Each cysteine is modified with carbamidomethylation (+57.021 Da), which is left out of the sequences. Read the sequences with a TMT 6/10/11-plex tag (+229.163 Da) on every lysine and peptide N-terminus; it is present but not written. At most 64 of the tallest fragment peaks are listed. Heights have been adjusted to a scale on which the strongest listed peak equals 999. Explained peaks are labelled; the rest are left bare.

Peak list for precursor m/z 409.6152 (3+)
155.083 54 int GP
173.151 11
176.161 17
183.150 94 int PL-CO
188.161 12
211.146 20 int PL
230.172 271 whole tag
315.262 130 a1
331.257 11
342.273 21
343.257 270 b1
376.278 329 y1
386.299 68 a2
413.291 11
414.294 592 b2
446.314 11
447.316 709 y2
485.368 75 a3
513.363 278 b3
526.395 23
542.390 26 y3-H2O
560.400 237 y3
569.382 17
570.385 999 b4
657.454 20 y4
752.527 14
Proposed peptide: IAVGPLAK (confidence 99%)
Precursor mass error: +6.0 ppm
Matched intensity: 97%
Bond coverage: 7 of 7
From protein: Fructose-1,6-bisphosphatase (Dhaf_4837, B8FZ80)
Position in protein: 129-136
Protein's organism: Desulfitobacterium hafniense
Neutral mass: 1225.824 Da
Order not fixed by the main ion series: none

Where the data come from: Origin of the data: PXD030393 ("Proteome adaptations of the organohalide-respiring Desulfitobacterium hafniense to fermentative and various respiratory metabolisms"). The sample comes from Desulfitobacterium hafniense DCB-2. Experimental condition: strain: DCB-2; material: cells; extract: OFF-Gel peptide fraction; fraction: 12. The proteins underwent trypsin digestion. For these measurements the instrument was Orbitrap Fusion Lumos and fragmentation was done by HCD.